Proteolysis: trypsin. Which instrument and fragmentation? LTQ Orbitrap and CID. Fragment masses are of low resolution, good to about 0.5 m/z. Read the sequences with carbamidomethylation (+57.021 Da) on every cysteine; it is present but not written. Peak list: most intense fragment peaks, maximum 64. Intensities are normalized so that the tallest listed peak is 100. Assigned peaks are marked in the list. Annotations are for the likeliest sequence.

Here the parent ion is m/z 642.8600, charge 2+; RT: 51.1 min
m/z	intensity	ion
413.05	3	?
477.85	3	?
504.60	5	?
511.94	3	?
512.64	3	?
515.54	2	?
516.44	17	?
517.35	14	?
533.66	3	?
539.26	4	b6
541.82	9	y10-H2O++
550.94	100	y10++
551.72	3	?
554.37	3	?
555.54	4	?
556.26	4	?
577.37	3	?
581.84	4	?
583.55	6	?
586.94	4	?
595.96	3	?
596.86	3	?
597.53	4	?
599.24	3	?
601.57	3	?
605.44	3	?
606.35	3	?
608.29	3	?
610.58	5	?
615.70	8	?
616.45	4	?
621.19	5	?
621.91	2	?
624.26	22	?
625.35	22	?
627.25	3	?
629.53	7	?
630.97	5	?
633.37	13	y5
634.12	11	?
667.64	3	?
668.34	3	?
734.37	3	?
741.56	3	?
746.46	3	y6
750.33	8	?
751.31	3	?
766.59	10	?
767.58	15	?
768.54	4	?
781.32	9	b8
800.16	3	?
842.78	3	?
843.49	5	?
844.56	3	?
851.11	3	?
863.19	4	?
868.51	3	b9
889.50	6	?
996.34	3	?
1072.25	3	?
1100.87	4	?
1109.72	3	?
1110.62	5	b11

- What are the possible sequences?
  ALPGSLLESLER
Confidence in the match: probable

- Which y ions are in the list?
  y5, y6 and y10.

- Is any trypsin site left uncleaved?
  No, none.

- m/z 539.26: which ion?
  m/z 539.26 corresponds to b6, i.e. the first 6 residues (ALPGSL), charge 1+.